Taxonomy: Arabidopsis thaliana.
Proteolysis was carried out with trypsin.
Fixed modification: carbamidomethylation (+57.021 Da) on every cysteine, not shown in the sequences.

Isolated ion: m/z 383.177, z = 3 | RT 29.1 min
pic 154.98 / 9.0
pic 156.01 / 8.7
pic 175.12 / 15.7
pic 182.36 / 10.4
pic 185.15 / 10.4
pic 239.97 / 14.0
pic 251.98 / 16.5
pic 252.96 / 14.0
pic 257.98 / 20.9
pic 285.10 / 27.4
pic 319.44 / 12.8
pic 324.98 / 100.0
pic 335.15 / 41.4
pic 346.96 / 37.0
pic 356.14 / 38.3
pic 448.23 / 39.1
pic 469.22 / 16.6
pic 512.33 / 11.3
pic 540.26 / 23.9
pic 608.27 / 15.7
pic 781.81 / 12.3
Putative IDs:
1. M[+15.9949]HALACICR 0.98
Modifications: oxidation on M1 | Formula: C45H78N16O13S3 | Calculated monoisotopic mass: 1146.5096 Da | Matched intensity: 41% | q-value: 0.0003 | Neutral mass: 1146.509 Da | Residues whose order the peaks leave open: M1-H2
Peak labels: 175.12: y1; 285.10: b2; 335.15: y2; 356.14: b3; 448.23: y3; 469.22: b4; 540.26: b5